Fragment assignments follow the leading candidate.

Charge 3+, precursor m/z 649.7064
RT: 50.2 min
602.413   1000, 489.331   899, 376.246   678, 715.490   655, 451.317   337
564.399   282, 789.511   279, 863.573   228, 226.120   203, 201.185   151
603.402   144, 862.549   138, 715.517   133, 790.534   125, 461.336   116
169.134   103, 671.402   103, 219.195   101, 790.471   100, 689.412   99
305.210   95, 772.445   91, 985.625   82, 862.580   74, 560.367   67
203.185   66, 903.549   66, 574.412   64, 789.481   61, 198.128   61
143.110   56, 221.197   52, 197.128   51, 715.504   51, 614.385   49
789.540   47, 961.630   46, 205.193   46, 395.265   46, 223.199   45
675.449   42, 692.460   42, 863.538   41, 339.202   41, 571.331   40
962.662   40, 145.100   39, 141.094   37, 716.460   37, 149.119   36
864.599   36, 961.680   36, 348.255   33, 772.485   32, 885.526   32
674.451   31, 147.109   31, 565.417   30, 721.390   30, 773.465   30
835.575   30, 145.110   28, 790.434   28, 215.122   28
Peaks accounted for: [(451.32, "y1 +K(+304.21)"), (614.39, "y2 +Y"), (671.40, "y3 +G"), (376.25, "b1 +(+304.21)-A"), (489.33, "b2 +L"), (560.37, "b3 +A"), (689.41, "b4 +E"), (790.47, "b5 +T"), (903.55, "b6 +L"), (721.39, "y10-17^2"), (772.45, "b5-18"), (885.53, "b6-18"), (348.26, "a1"), (461.34, "a2"), (305.21, "intact tag")]
Proposed sequence: (+304.21)-ALAETLMELGYK(+304.21), firm
Formula: C74[13C]14H147N19[15N]2O25S
Calculated monoisotopic mass: 1946.1008 Da
Intensity explained: 35%
Cleavages seen: 9 of 11
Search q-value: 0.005

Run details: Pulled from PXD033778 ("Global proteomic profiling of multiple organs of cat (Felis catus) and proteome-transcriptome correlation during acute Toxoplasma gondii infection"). The sample derives from Felis catus. Sample details: time: 7 days post-infection. Peptides were produced with trypsin as the protease. Instrument used: TripleTOF 5600.